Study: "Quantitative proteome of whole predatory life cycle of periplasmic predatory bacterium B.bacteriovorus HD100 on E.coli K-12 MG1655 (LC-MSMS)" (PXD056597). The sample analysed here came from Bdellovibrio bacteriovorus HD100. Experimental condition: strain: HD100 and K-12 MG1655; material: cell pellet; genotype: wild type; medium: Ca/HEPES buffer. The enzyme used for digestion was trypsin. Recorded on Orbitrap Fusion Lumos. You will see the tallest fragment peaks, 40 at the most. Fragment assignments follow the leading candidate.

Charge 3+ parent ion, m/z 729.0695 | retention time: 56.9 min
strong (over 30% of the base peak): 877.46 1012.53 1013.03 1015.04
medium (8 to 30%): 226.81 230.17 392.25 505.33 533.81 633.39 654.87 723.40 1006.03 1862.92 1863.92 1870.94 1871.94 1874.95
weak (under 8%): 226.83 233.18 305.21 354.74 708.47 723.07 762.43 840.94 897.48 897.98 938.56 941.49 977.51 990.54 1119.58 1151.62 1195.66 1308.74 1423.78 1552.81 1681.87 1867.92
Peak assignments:
708.47  y3
354.74  y3²⁺
938.56  y5
533.81  y6²⁺
1195.66  y7
1308.74  y8
654.87  y8²⁺
1423.78  y9
1552.81  y10
840.94  y11²⁺
897.48  y12²⁺
392.25  b1
505.33  b2
633.39  b3
762.43  b4
877.46  b5
990.54  b6
1119.58  b7
723.07  precursor-H2O³⁺
723.40  precursor-NH3³⁺
305.21  whole tag
897.98  y12²⁺ M+1
Candidate sequences:
#1 [TMTpro]-SIQEDLEQTETK[TMTpro]R (99%)
Elemental formula: C80[13C]14H159N21[15N]4O33 | Calculated monoisotopic mass: 2184.1883 Da | Precursor mass error: -0.8 ppm | Matched intensity: 35% | Backbone bonds with an ion: 9 of 12 | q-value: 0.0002 | Species: Bdellovibrio bacteriovorus | Observed mass: 2184.187 Da | Order not fixed by the main ion series: T9-E10, T11-R13